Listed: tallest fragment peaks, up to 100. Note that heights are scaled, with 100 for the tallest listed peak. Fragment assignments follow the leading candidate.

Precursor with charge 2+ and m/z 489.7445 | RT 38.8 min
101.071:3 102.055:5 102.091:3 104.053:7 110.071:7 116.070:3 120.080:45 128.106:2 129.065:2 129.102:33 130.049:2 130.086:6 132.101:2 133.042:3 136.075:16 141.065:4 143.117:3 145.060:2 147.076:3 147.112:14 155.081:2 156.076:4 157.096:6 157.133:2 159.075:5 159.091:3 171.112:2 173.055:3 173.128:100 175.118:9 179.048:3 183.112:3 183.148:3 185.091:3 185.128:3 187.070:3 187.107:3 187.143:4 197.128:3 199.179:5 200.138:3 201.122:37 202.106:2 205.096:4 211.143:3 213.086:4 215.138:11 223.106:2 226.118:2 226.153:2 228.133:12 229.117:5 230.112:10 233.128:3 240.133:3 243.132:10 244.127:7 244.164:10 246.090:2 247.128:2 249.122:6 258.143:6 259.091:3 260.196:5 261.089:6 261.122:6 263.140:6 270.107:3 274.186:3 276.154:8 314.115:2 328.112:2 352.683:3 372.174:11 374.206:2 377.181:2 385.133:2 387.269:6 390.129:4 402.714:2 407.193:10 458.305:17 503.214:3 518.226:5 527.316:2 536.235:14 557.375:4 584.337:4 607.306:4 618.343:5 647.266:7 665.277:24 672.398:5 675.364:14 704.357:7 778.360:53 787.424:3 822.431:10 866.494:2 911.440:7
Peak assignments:
| m/z | ion |
|---|---|
| 173.128 | a2 |
| 778.360 | y6 |
| 201.122 | b2 |
| 129.102 | y1-H2O |
| 665.277 | y5 |
| 147.112 | y1 |
| 536.235 | y4 |
| 372.174 | LEE internal |
| 407.193 | y3 |
| 276.154 | y2 |
| 104.053 | M immonium |
| 647.266 | y5-H2O |
| 258.143 | y2-H2O |
| 130.086 | y1-NH3 |
| 102.055 | E immonium |
| 518.226 | y4-H2O |
| 390.129 | EEM internal |
| 503.214 | LEEM internal |
| 183.112 | b2-H2O |
Sequences that fit:
#1 SLLEEMEK (confidence 0.99)
Theoretical neutral mass: 977.4739 Da
Share of listed intensity explained: 46%
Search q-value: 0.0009
Precursor neutral mass: 977.474 Da
Stretches of unproven order: S1-L2

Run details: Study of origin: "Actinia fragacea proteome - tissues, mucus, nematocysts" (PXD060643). Source species: Actinia fragacea. The sample: extract: SDT buffer protein extract, trypsin digest. Enzymatic digestion was performed using trypsin. The mass spectrometer was Q Exactive HF.